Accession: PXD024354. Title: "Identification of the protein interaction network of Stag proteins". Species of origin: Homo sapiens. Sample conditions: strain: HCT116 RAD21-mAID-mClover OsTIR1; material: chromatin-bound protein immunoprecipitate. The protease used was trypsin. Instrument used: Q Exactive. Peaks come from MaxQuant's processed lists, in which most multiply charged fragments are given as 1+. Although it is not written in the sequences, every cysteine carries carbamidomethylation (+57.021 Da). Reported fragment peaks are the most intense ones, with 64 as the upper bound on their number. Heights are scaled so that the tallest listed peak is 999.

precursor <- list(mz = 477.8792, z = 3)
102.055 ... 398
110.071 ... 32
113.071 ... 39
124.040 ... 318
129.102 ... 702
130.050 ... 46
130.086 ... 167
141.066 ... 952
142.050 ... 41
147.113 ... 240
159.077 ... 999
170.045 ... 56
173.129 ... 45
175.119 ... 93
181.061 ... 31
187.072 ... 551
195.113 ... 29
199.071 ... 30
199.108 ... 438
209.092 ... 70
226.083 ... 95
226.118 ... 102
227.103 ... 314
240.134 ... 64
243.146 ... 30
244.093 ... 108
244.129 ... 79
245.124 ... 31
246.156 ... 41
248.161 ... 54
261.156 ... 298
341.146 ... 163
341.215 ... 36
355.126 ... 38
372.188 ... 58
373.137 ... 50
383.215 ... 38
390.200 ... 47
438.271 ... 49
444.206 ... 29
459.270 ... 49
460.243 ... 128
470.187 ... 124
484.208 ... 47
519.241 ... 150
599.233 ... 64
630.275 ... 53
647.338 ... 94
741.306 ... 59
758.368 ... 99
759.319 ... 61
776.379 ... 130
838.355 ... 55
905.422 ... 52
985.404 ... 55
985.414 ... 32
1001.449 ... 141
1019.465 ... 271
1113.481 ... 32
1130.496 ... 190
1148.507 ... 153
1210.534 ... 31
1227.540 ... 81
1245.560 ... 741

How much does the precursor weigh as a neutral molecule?
1430.616 Da, where the mass equals 3 times (m/z − 1.00728).

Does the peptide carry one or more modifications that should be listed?
Modifications to report: none.

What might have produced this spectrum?
GEPENEEKEENK
Confidence: high
Other possibilities: none in contention

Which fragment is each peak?
102.055,imm E
129.102,y1-H2O
130.086,y1-NH3
147.113,y1
159.077,a2
187.072,b2
199.108,internal EP-CO
209.092,internal EP-H2O
226.083,internal EN-H2O
227.103,internal EP
243.146,y2-H2O
244.093,internal EN
244.129,y2-NH3
261.156,y2
341.146,internal PEN
355.126,internal ENE-H2O
372.188,y3-H2O
373.137,internal ENE
390.200,y3
444.206,y7-H2O++
470.187,internal EPEN
519.241,y4
599.233,internal PENEE
647.338,y5
758.368,y6-H2O
776.379,y6
905.422,y7
1001.449,y8-H2O
1019.465,y8
1130.496,y9-H2O
1148.507,y9
1227.540,y10-H2O
1245.560,y10